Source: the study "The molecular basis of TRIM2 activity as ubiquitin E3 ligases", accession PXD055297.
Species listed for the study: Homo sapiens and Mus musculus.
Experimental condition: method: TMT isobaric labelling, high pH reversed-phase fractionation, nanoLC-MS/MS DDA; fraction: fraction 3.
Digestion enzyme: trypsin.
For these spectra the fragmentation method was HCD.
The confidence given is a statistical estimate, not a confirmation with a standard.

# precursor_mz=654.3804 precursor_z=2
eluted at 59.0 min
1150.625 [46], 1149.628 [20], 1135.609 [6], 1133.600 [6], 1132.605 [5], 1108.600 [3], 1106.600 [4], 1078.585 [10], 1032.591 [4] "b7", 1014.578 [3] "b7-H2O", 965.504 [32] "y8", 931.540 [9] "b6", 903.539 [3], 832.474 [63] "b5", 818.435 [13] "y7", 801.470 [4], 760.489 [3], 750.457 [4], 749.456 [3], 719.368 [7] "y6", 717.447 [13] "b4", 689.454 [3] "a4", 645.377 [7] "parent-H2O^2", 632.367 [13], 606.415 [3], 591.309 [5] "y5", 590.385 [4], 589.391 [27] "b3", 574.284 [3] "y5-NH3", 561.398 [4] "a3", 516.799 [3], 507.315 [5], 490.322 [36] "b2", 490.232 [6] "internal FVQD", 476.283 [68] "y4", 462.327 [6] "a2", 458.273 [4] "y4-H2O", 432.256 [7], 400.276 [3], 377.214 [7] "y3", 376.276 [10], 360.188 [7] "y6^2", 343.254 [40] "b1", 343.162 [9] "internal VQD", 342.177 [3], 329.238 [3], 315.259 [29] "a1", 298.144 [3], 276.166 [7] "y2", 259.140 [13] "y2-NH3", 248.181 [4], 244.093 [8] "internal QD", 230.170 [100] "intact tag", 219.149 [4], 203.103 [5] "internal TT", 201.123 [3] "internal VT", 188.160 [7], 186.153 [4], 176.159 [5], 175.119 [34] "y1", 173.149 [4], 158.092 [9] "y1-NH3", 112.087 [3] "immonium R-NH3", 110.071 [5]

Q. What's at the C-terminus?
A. Arginine, symbol R.

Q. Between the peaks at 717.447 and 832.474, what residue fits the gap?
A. Gap: 115.027 | Match: aspartate (D) | Residue mass: 115.027

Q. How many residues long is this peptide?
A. It has 9 residues.

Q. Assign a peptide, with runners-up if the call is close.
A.
#1 [TMT6plex]-LFVQDVTTR, probability 0.99

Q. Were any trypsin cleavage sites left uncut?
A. No missed cleavages.

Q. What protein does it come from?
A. Kinesin heavy chain isoform 5A (KIF5A, Q12840, Homo sapiens), residues 800 to 808; the same sequence is also encoded elsewhere (other genes: 1).